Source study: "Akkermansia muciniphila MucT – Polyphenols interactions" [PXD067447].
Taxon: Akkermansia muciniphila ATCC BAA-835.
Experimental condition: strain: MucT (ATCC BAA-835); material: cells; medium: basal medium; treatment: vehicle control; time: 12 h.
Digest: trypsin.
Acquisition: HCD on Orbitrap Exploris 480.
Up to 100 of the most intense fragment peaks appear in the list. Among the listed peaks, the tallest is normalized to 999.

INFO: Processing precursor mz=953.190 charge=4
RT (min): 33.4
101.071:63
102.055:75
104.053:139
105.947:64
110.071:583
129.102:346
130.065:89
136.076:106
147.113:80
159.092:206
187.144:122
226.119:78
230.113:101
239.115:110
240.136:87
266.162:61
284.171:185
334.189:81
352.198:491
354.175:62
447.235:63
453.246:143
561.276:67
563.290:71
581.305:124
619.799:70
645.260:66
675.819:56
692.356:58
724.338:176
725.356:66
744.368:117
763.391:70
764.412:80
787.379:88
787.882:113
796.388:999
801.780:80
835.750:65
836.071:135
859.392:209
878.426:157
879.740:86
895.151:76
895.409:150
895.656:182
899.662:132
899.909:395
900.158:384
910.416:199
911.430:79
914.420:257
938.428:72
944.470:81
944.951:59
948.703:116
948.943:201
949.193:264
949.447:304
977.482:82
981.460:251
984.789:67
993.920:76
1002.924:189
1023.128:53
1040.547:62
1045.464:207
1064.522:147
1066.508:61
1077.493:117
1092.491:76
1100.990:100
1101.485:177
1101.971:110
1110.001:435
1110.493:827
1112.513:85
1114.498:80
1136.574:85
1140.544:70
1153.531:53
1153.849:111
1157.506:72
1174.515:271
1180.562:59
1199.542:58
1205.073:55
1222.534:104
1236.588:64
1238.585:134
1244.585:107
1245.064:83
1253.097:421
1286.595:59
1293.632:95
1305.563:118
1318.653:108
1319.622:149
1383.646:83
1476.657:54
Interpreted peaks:
101.071	imm. Q
102.055	imm. E
104.053	imm. M
110.071	imm. H
129.102	y1-H2O
136.076	imm. Y
147.113	y1
159.092	imm. W
187.144	a2
226.119	int PQ
230.113	int TQ
239.115	int HT
266.162	y2-H2O
284.171	y2
334.189	b3-H2O
352.198	b3
354.175	int PQQ
447.235	y3
453.246	b4
561.276	y4
563.290	b5-H2O
581.305	b5
619.799	y9++
724.338	y5
744.368	b6
787.379	y12-H2O++
787.882	y12-NH3++
796.388	y12++
859.392	b7
899.909	b14-H2O++
910.416	y6
948.943	precursor-NH3++++
949.193	precursor-NH3++++ isotope
949.447	precursor-NH3++++ 2nd isotope
981.460	y7
1045.464	b8
1092.491	y8-H2O
1100.990	b17-H2O++
1101.485	b17-NH3++
1110.001	b17++
1110.493	y8
1153.531	y26+++
1157.506	b9-NH3
1174.515	b9
1222.534	b19++
1238.585	y9
1244.585	y19-NH3++
1253.097	y19++
1286.595	b20++
1305.563	b10
Best candidate: TLHTQYDWEMPEWVRMDPQQKEAWYNYHK
Certainty: near certain, 99%
Formula: C174H241N45O49S2 | Explained intensity: 67% | Bonds covered: 19 of 28 | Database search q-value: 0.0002 | Species: Akkermansia muciniphila | Neutral mass: 3808.731 Da | Order not fixed by the main ion series: T1-H3, P11-D17, P18-Q19